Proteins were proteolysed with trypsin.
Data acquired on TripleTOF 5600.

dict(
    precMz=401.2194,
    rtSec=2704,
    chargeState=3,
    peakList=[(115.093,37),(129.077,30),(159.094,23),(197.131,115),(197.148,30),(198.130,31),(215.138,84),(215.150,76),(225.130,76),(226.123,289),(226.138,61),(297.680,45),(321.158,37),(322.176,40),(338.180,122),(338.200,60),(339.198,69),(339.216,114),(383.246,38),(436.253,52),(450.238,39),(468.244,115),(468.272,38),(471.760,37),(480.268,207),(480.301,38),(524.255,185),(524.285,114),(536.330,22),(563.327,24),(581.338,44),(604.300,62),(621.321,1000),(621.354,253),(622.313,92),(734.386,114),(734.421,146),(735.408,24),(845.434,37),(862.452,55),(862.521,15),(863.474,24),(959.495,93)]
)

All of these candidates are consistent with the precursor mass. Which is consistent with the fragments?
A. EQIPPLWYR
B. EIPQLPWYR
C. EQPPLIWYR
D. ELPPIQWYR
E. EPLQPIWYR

EIPQLPWYR, labeled B. A count of matched b and y ions gives 4 for A, 9 for B, 2 for C, 5 for D and 5 for E.

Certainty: high, 99%
Fragment matches:
159.09 → W immonium
215.14 → a2
225.13 → b2-H2O
321.16 → y2-NH3
322.18 → b3-H2O
338.18 → y2
339.20 → internal IPQ
436.25 → internal PQLP
450.24 → b4-H2O
468.24 → b4
471.76 → y7-NH3 2+
480.27 → y7 2+
524.26 → y3
563.33 → b5-H2O
581.34 → b5
604.30 → y4-NH3
621.32 → y4
622.31 → y4 M+1
734.39 → y5
845.43 → y6-NH3
862.45 → y6
959.50 → y7